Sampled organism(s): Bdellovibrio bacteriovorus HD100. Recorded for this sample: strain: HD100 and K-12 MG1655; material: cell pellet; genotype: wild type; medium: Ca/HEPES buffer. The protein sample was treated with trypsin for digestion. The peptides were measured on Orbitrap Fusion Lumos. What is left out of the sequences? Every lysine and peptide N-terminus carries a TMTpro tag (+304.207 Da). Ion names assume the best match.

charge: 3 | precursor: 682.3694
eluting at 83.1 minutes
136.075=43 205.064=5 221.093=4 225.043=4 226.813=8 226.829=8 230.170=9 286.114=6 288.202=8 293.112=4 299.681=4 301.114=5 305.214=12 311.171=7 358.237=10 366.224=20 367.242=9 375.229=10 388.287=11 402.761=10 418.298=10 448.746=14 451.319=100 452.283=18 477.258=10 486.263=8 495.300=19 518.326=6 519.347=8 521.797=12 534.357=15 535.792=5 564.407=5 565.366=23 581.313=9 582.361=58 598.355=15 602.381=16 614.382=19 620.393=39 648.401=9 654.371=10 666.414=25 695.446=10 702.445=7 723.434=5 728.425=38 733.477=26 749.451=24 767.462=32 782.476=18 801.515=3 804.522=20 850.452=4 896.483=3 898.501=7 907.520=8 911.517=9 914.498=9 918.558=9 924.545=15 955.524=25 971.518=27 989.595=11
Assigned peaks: 451.319: y1, 582.361: y2, 695.446: y3, 782.476: y4, 911.517: y5, 452.283: b1, 565.366: b2, 666.414: b3, 767.462: b4, 914.498: b5, 971.518: b6, 648.401: b3-H2O, 749.451: b4-H2O, 896.483: b5-H2O, 907.520: b6-CH4SO, 205.064: M(ox)G internal, 221.093: GY internal, 293.112: YE internal, 136.075: immonium Y, 305.214: tag ion
Peptide: FLTTM(ox)GYESLMK 0.99
Modifications: oxidation on M5; Molecular formula: C80[13C]14H151N15[15N]4O26S2; Bonds covered: 11 of 11; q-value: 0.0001; Species: Bdellovibrio bacteriovorus; Precursor neutral mass: 2044.086 Da; Order not shown by the fragments: none